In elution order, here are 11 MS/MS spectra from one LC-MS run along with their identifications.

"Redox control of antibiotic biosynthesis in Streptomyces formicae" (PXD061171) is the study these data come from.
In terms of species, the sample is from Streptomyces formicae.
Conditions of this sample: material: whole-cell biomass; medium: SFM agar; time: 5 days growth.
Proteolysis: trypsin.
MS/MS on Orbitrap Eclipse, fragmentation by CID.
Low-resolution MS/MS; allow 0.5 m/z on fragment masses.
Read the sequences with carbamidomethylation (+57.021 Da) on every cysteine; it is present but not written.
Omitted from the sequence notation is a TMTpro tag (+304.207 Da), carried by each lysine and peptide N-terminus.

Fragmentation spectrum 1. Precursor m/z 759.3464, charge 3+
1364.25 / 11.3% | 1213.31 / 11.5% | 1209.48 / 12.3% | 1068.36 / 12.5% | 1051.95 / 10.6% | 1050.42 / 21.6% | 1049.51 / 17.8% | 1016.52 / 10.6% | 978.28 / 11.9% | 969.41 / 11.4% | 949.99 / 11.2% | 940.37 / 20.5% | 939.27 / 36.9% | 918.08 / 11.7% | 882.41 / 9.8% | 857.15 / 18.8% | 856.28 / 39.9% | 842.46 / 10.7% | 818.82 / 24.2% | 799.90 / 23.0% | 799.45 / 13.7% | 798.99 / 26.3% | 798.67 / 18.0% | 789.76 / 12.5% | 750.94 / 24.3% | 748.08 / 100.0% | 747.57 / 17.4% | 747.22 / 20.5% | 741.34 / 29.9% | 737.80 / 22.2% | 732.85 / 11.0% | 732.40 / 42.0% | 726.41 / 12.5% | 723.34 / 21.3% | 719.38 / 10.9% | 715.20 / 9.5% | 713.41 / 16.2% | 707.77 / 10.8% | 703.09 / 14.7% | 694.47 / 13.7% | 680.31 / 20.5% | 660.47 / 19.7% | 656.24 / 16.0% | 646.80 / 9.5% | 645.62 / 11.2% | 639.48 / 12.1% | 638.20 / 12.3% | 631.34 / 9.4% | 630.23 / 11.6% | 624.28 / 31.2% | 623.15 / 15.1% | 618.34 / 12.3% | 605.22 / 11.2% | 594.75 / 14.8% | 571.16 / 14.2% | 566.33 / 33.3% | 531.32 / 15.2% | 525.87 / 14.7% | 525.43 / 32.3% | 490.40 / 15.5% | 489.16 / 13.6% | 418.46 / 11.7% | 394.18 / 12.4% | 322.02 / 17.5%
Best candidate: LAEGGTDTCQGDSGGPM(+15.99)FR
Estimated probability: 99%
Formula: C86[13C]7H147N25[15N]2O35S2; Calculated mass: 2275.0170 Da
Annotation:
- y2, 322.02
- b8²⁺ or y10-H2O²⁺, 525.43
- y4, 566.33
- b3, 618.34
- y5, 623.15
- b10-H2O²⁺, 660.47
- y6, 680.31
- b5, 732.40
- b13²⁺, 798.99
- b15²⁺, 856.28
- y8, 882.41
- y9, 939.27
- y9+i, 940.37
- b8, 1049.51
- y10-NH3, 1050.42
- b18²⁺, 1051.95
- b9 or y11-H2O, 1209.48

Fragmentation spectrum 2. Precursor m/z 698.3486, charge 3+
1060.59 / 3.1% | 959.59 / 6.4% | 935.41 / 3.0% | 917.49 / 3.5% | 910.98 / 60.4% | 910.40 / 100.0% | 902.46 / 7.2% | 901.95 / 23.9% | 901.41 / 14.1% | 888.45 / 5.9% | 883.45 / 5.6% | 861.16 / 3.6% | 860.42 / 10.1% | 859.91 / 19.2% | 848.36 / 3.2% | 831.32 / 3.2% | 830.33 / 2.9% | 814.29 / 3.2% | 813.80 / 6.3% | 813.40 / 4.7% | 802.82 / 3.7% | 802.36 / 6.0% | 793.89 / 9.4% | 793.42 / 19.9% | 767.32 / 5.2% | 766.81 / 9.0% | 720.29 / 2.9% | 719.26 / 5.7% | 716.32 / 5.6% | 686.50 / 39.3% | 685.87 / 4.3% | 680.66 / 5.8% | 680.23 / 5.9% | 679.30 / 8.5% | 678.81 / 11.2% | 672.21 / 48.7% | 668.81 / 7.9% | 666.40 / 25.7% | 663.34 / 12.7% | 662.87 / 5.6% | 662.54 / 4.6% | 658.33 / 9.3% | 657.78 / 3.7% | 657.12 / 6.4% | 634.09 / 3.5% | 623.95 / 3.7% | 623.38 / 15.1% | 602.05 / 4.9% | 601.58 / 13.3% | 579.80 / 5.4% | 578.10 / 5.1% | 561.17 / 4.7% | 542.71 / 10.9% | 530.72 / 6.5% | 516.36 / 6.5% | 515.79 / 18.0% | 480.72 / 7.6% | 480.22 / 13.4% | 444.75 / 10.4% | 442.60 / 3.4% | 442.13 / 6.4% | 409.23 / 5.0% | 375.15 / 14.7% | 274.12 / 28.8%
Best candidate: VAEAAAAAAQSEGTADTPSA
Estimated probability: 90%
Formula: C80[13C]7H142N22[15N]2O35; Calculated mass: 2092.0245 Da
Annotation:
- y3, 274.12
- y4, 375.15
- b7²⁺, 444.75
- b9²⁺, 515.79
- y6, 561.17
- b11²⁺, 623.38
- b12-H2O²⁺, 678.81
- y8, 719.26
- y8+i, 720.29
- b14²⁺, 766.81
- b15-H2O²⁺, 793.42
- y9-H2O, 830.33
- y9, 848.36
- b16²⁺, 859.91
- b7, 888.45
- b17-H2O²⁺, 901.41
- b17²⁺, 910.40
- y10, 935.41
- b8, 959.59

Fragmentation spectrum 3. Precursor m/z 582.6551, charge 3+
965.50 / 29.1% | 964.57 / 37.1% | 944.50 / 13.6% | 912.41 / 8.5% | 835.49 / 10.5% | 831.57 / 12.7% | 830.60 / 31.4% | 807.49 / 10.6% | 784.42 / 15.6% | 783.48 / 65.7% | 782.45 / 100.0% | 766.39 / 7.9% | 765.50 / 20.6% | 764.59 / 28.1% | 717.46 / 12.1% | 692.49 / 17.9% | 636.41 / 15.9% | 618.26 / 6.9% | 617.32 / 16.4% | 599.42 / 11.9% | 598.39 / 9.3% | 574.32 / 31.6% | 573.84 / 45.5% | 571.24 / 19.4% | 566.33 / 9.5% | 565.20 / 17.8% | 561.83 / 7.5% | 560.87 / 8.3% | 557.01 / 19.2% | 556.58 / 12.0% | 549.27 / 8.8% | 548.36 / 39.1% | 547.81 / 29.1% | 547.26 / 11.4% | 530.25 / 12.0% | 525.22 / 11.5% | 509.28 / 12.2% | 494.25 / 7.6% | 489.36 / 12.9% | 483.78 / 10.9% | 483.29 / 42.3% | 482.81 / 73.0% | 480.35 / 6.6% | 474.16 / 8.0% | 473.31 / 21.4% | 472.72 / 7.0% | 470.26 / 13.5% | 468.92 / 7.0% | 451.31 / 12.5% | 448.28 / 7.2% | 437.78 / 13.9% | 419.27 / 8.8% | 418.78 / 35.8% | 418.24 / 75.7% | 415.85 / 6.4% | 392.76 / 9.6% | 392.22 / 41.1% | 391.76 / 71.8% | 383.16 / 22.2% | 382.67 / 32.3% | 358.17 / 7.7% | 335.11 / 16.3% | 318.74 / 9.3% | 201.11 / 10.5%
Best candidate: LAFQAEPAENPVR
Estimated probability: 99%
Formula: C72[13C]7H125N19[15N]2O23; Calculated mass: 1744.9433 Da
Annotation:
- y7²⁺, 391.76
- b1, 418.24
- b6²⁺, 482.81
- b2, 489.36
- b3, 636.41
- b4, 764.59
- y7, 782.45
- y7+i, 783.48
- b5, 835.49
- b6, 964.57
- b6+i, 965.50

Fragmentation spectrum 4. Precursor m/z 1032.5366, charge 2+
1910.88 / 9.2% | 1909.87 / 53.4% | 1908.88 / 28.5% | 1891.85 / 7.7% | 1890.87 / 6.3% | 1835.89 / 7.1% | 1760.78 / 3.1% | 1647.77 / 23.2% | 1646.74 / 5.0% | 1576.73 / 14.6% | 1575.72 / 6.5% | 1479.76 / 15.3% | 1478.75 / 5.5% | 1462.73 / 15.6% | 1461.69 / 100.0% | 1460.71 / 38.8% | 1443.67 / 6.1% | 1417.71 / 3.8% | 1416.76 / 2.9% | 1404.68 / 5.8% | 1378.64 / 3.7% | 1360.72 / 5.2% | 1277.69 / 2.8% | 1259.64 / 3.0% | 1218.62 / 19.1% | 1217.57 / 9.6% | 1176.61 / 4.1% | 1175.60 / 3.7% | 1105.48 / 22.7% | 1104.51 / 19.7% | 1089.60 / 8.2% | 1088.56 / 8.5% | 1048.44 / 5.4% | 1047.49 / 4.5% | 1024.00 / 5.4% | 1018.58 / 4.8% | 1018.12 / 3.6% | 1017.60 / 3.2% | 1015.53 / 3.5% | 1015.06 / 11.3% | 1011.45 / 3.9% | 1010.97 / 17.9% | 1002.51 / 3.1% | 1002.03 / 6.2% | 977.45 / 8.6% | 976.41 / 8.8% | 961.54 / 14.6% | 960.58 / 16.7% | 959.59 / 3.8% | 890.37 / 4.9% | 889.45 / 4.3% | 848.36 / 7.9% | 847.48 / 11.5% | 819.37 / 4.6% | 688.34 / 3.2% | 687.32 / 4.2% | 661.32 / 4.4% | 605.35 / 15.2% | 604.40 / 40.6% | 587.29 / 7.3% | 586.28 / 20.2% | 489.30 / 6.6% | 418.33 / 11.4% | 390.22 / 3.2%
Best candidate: LADGWLGASTTTPGGAER
Estimated probability: 99%
Formula: C83[13C]7H143N23[15N]2O30; Calculated mass: 2063.0608 Da
Annotation:
- a1, 390.22
- b1, 418.33
- y6, 586.28
- b3, 604.40
- b3+i, 605.35
- b4, 661.32
- y7, 687.32
- a5, 819.37
- b5, 847.48
- b5+i, 848.36
- y9, 889.45
- b6, 960.58
- y10, 976.41
- b7, 1017.60
- y11, 1047.49
- b8, 1088.56
- y12, 1104.51
- b9, 1175.60
- y13, 1217.57
- b10-NH3, 1259.64
- b11-NH3, 1360.72
- y15-NH3, 1443.67
- y15, 1460.71
- b12, 1478.75
- y16, 1575.72
- y17, 1646.74
- b16, 1760.78

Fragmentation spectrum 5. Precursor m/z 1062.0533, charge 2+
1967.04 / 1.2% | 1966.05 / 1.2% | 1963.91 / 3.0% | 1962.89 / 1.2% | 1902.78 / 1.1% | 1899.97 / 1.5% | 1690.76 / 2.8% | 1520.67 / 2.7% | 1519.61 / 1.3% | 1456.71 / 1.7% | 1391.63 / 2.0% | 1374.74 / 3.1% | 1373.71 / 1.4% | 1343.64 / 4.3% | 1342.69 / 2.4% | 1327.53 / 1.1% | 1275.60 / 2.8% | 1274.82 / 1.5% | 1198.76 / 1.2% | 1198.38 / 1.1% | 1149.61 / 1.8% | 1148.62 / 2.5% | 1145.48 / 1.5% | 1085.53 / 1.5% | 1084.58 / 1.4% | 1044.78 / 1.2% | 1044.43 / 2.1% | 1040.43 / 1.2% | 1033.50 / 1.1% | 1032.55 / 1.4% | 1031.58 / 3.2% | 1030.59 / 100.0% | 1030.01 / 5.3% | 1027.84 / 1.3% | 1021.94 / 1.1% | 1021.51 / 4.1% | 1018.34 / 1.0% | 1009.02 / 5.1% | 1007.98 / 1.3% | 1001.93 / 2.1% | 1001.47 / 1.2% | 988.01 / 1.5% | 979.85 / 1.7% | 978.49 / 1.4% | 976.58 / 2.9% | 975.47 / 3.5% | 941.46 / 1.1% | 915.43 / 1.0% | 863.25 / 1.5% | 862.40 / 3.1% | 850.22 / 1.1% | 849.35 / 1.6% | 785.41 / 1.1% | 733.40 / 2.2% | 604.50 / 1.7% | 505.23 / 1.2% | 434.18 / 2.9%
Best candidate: EAVEELGLEVGM(+15.99)QATAR
Estimated probability: 90%
Formula: C83[13C]7H152N22[15N]2O32S; Calculated mass: 2122.0901 Da
Annotation:
- b1, 434.18
- b4, 733.40
- b5, 862.40
- b5+i, 863.25
- b6, 975.47
- y11, 1148.62
- y11+i, 1149.61

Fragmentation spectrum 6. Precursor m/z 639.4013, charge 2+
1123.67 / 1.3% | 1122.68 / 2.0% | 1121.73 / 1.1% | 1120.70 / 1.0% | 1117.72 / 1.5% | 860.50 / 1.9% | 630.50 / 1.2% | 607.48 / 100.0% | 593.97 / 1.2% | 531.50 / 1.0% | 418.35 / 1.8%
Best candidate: LLAALVAM(+15.99)R
Estimated probability: 90%
Formula: C51[13C]7H105N13[15N]2O14S; Calculated mass: 1276.7862 Da
Annotation:
- b1, 418.35

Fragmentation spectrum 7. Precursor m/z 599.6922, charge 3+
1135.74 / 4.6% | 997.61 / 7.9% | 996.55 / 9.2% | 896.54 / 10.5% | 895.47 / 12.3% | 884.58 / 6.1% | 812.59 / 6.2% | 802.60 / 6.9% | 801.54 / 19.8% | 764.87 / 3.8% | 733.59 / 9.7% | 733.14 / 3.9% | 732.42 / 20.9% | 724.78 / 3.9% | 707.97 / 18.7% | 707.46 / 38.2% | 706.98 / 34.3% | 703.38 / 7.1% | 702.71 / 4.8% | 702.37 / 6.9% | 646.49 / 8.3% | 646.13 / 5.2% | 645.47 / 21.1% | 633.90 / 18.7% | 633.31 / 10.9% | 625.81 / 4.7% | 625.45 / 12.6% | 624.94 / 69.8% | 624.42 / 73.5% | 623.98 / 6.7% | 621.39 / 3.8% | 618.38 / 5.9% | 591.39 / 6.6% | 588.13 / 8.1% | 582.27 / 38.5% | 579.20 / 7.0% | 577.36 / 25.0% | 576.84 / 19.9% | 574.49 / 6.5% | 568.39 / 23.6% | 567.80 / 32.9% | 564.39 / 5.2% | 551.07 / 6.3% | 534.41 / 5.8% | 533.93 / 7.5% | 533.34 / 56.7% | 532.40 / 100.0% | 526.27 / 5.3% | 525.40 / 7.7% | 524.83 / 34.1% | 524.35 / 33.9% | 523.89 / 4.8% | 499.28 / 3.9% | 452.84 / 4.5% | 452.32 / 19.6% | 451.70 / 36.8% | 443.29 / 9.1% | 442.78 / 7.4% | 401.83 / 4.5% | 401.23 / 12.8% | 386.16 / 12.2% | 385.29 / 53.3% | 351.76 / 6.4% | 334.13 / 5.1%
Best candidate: VAVAGVTYSLFPIR
Estimated probability: 99%
Formula: C79[13C]7H138N18[15N]2O21; Calculated mass: 1796.0521 Da
Annotation:
- y3, 385.29
- y3+i, 386.16
- b7-H2O²⁺, 442.78
- b7²⁺, 451.70
- b8-H2O²⁺, 524.35
- y4, 532.40
- b9-H2O²⁺ or y10-H2O²⁺, 567.80
- b3, 574.49
- y10²⁺ or b9²⁺, 576.84
- b10-H2O²⁺, 624.42
- b10²⁺, 633.31
- y5 or b4, 645.47
- b5, 702.37
- b11²⁺, 706.98
- y6, 732.42
- b6, 801.54
- b6+i, 802.60
- b7-H2O, 884.58
- y7, 895.47
- y8, 996.55

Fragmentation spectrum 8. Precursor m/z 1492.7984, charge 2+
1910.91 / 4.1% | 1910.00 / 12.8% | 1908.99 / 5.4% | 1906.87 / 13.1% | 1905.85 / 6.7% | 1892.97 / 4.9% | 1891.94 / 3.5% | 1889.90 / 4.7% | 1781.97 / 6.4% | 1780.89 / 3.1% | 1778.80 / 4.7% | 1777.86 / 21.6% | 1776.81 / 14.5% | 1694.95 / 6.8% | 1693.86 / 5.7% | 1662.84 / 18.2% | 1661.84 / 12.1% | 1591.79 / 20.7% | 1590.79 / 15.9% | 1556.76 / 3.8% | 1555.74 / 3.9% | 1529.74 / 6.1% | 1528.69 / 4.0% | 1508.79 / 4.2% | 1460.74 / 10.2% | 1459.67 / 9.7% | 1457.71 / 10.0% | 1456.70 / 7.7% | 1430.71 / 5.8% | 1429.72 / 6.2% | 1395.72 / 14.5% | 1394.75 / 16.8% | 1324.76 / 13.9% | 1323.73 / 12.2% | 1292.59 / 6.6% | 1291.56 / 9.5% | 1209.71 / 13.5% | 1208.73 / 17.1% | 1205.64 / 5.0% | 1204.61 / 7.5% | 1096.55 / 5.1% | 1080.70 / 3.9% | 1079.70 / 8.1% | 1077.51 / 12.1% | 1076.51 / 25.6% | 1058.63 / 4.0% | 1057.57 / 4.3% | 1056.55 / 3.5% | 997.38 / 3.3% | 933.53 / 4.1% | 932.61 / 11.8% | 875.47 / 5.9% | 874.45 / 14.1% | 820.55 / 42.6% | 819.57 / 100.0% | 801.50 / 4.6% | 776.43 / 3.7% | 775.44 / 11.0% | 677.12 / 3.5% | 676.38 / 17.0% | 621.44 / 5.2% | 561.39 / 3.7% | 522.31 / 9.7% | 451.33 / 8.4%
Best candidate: NAADVVSDQSWLADEFIPTVAK
Estimated probability: 99%
Formula: C122[13C]14H212N28[15N]4O42; Calculated mass: 2983.5788 Da
Annotation:
- y1, 451.33
- y2, 522.31
- b3, 561.39
- y3, 621.44
- b4, 676.38
- b5, 775.44
- b5+i, 776.43
- y5-H2O, 801.50
- y5, 819.57
- y5+i, 820.55
- b6, 874.45
- b6+i, 875.47
- y6, 932.61
- b8, 1076.51
- b8+i, 1077.51
- y7, 1079.70
- y7+i, 1080.70
- y17-H2O²⁺, 1096.55
- b9, 1204.61
- b9+i, 1205.64
- y8, 1208.73
- y8+i, 1209.71
- b10, 1291.56
- b10+i, 1292.59
- y9, 1323.73
- y10, 1394.75
- y10+i, 1395.72
- b11-H2O, 1459.67
- b11-NH3, 1460.74
- b12, 1590.79
- b13, 1661.84
- y12, 1693.86
- y12+i, 1694.95
- b14, 1776.81
- y13, 1780.89
- y14-NH3, 1891.94
- y14-NH3+i, 1892.97
- b15, 1905.85
- y14, 1908.99

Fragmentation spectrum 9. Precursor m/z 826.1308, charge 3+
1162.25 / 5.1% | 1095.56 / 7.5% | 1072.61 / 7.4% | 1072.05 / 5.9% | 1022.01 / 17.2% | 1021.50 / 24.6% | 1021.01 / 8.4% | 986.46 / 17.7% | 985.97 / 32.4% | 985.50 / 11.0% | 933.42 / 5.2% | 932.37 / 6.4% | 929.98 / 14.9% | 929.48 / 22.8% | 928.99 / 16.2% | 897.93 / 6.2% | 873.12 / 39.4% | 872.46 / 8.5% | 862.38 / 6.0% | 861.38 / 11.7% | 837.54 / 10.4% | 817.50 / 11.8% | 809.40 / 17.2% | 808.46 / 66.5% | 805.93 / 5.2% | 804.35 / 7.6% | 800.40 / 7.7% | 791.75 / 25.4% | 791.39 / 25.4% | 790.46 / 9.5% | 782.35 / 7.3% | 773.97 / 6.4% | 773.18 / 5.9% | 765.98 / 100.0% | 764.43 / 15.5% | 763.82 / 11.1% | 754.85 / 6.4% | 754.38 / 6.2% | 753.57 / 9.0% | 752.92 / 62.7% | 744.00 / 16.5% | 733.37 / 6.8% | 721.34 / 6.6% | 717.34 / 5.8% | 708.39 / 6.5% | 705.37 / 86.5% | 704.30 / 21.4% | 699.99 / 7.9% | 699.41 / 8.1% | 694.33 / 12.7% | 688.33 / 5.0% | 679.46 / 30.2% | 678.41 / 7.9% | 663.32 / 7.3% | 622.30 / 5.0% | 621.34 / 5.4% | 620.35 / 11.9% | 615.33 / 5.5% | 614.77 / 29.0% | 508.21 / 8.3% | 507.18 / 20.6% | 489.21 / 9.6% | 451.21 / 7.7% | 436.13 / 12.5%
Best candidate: ALVVVTAGLDATEAGALLATCR
Estimated probability: 90%
Formula: C101[13C]7H187N27[15N]2O34S; Calculated mass: 2475.3691 Da
Annotation:
- y3, 436.13
- b2 or y4-H2O, 489.21
- y4, 507.18
- y4+i, 508.21
- y5, 620.35
- y5+i, 621.34
- b12-H2O²⁺, 699.41
- b12²⁺, 708.39
- y6, 733.37
- y7, 804.35
- b14²⁺, 808.46
- y8, 861.38
- y8+i, 862.38
- b16²⁺, 872.46
- b17²⁺, 929.48
- y9, 932.37
- b18²⁺, 985.97
- b19²⁺, 1021.50

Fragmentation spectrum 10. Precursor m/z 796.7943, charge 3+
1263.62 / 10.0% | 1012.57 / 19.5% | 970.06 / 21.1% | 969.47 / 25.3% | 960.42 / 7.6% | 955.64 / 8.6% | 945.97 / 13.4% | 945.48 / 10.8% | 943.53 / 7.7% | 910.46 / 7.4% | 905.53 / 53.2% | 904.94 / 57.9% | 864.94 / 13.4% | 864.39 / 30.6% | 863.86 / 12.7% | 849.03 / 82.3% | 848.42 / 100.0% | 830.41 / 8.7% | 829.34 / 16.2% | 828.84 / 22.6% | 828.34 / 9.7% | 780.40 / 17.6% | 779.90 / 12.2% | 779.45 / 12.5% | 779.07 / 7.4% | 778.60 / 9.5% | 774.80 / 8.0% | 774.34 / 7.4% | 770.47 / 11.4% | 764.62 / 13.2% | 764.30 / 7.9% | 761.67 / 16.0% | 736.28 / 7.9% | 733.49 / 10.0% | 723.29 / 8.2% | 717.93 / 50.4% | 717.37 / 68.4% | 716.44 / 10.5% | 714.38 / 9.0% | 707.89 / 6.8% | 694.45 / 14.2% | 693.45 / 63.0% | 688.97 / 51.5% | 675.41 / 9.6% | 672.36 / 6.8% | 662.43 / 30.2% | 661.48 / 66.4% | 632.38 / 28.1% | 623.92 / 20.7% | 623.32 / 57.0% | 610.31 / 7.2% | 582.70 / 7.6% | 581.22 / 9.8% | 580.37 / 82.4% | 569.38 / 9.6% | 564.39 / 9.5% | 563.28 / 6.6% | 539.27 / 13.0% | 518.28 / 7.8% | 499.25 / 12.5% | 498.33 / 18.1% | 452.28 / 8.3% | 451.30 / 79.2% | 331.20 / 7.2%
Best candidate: VGLGAM(+15.99)VESVLGYVLEK
Estimated probability: 90%
Formula: C96[13C]14H184N20[15N]4O31S; Calculated mass: 2387.3631 Da
Annotation:
- y1, 451.30
- y1+i, 452.28
- b8²⁺, 539.27
- y2, 580.37
- y2+i, 581.22
- b9²⁺, 582.70
- b10-H2O²⁺, 623.32
- b10²⁺, 632.38
- y3-H2O, 675.41
- b11²⁺, 688.97
- y3, 693.45
- y3+i, 694.45
- b12²⁺, 717.37
- y11²⁺, 770.47
- b14²⁺, 848.42
- b15²⁺, 904.94
- y5, 955.64
- b16-H2O²⁺, 960.42
- b16²⁺, 969.47
- y6, 1012.57
- b10, 1263.62

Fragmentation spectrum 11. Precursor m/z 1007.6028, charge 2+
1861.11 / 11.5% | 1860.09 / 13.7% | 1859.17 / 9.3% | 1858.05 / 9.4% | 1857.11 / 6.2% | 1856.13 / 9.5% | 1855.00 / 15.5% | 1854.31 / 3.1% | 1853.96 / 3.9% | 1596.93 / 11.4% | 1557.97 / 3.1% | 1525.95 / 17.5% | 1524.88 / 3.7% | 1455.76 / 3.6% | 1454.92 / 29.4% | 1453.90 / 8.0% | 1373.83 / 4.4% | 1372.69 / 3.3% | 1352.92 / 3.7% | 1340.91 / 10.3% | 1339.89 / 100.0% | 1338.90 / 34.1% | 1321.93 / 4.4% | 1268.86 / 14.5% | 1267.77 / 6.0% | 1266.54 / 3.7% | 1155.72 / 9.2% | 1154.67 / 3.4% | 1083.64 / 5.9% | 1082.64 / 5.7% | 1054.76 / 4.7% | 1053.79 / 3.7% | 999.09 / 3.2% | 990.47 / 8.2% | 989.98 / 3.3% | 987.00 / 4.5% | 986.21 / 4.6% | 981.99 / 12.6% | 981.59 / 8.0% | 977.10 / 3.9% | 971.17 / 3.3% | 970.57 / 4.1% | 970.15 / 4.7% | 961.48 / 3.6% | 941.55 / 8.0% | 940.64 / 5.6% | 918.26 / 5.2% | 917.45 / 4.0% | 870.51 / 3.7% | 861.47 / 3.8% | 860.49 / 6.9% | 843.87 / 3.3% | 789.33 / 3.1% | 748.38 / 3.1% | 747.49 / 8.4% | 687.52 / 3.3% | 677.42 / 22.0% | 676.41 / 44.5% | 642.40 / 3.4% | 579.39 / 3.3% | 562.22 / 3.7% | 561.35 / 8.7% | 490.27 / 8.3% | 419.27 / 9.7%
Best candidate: NAADALTIAQVALGLLR
Estimated probability: 99%
Formula: C83[13C]7H157N23[15N]2O26; Calculated mass: 2013.1907 Da
Annotation:
- b1, 419.27
- b2, 490.27
- b3, 561.35
- b3+i, 562.22
- y6, 642.40
- b4, 676.41
- b4+i, 677.42
- b5, 747.49
- b5+i, 748.38
- b6, 860.49
- b6+i, 861.47
- y9, 940.64
- b7, 961.48
- y10, 1053.79
- y11, 1154.67
- y12, 1267.77
- y13-NH3, 1321.93
- y13, 1338.90
- b11, 1372.69
- y14, 1453.90
- y15, 1524.88
- b14-NH3, 1596.93